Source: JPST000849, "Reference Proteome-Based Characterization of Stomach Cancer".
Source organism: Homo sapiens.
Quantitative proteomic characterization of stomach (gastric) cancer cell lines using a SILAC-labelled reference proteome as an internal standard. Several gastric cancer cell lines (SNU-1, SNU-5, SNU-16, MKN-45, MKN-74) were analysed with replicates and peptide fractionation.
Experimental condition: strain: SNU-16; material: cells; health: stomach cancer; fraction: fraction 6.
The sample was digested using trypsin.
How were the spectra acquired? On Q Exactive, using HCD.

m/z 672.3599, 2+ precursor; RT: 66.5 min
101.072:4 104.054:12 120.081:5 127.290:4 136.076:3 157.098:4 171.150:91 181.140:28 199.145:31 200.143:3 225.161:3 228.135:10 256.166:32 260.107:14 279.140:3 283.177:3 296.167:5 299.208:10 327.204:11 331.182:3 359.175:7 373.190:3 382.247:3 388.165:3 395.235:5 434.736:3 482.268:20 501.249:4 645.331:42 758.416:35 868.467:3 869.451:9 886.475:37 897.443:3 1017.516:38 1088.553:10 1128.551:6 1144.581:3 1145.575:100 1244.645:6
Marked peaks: 181.140: y1; 296.167: y2; 395.235: y3; 482.268: y4; 645.331: y5; 758.416: y6; 886.475: y7; 1017.516: y8; 1088.553: y9; 1145.575: y10; 1244.645: y11; 199.145: b2; 256.166: b3; 327.204: b4; 279.140: y2-NH3; 868.467: y7-H2O; 869.451: y7-NH3; 434.736: y7-H2O++; 1128.551: y10-NH3; 171.150: a2; 299.208: a4; 157.098: int VG; 228.135: int VGA; 260.107: int MQ; 359.175: int VGAM; 373.190: int MQL; 388.165: int GAMQ; 101.072: Imm-Q; 104.054: Imm-M; 136.076: Imm-Y
Possible identities:
1) VVGAMQLYSVDR[+6.0201] | 99%
Theoretical neutral mass: 1342.7011 Da
Mass error: +3.1 ppm
Explained intensity: 94%
Bond coverage: 11 of 11
Observed mass: 1342.705 Da
Residues whose order the peaks leave open: none